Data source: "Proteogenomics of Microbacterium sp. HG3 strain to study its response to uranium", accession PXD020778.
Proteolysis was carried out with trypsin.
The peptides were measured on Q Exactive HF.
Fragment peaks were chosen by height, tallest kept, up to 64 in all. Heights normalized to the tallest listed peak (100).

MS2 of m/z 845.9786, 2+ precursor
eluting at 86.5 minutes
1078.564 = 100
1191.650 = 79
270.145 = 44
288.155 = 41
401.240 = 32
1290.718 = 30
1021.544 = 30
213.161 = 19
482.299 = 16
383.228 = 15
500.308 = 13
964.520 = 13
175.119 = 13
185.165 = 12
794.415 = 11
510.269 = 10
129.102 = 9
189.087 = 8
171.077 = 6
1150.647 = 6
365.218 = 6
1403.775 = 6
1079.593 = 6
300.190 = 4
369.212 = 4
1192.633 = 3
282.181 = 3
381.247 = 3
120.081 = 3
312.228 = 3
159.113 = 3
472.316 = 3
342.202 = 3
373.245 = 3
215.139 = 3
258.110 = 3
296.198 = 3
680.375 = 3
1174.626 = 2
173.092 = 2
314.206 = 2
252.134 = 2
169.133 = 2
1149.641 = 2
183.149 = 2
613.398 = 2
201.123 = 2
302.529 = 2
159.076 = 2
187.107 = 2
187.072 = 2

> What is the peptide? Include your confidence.
TSVLVIGGGINGISTFR [0.99]

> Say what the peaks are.
1078.564  y(11)
1191.650  y(12)
270.145  b(3)-H2O
288.155  b(3)
401.240  b(4)
1290.718  y(13)
1021.544  y(10)
213.161  int(VL)
482.299  b(5)-H2O
383.228  b(4)-H2O
500.308  b(5)
964.520  y(9)
175.119  y(1)
185.165  int(VL-CO)
794.415  y(7)
510.269  y(4)
189.087  b(2)
171.077  b(2)-H2O
300.190  int(SVL)
282.181  int(SVL-H2O)
120.081  imm F
312.228  int(VLV)
159.113  int(SV-CO)
472.316  a(5)
373.245  a(4)
680.375  y(6)
1174.626  y(12)-NH3
613.398  b(6)
201.123  int(IS)
187.107  int(SV)